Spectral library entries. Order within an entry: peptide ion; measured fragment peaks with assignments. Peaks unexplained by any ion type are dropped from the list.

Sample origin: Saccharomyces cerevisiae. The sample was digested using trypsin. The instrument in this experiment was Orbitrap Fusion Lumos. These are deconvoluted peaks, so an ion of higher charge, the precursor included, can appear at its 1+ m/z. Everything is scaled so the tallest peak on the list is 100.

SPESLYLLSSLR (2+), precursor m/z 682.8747
185.09 [13] [b2]
199.18 [4] [int(LL-CO)]
201.12 [21] [int(SL)]
227.10 [9] [int(PE)]
227.18 [3] [int(LL)]
296.12 [11] [b3-H2O]
314.13 [20] [b3]
375.24 [6] [y3]
383.16 [10] [b4-H2O]
401.17 [12] [b4]
462.27 [28] [y4]
486.26 [7] [a5]
496.24 [15] [b5-H2O]
514.25 [9] [b5]
575.35 [32] [y5]
659.30 [6] [b6-H2O]
673.87 [13] [precursor-H2O²⁺]
677.31 [7] [b6]
688.44 [45] [y6]
762.41 [3] [a7]
790.39 [5] [b7]
851.50 [100] [y7]
903.48 [5] [b8]
964.58 [33] [y8]
1051.62 [62] [y9]
1180.66 [37] [y10]
1277.71 [20] [y11]
Confidence in the match: 99%

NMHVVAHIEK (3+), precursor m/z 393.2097
218.10 [32] [a2]
229.06 [19] [b2-NH3]
258.14 [100] [y2-H2O]
276.16 [48] [y2]
308.17 [42] [int(VAH)]
311.52 [35] [y8³⁺]
322.19 [32] [int(AHI)]
383.15 [54] [b3]
389.24 [73] [y3]
407.24 [60] [int(HVVA)]
466.77 [46] [y8²⁺]
482.22 [27] [b4]
526.30 [33] [y4]
597.34 [75] [y5]
652.32 [29] [b6]
696.41 [58] [y6]
795.48 [47] [y7]
Confidence in the match: 99%

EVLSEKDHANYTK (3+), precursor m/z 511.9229
201.12 [52] [a2]
211.11 [6] [b2-H2O]
229.12 [12] [b2]
248.16 [13] [y2]
435.89 [8] [y11³⁺]
460.73 [5] [b8-H2O²⁺]
496.25 [8] [b9-H2O²⁺]
525.27 [11] [y4]
553.27 [7] [y9²⁺]
596.30 [12] [y5]
848.39 [15] [y7]
976.49 [18] [y8]
1192.56 [100] [y10]
1287.63 [17] [y11-H2O]
1305.65 [85] [y11]
Confidence in the match: 99%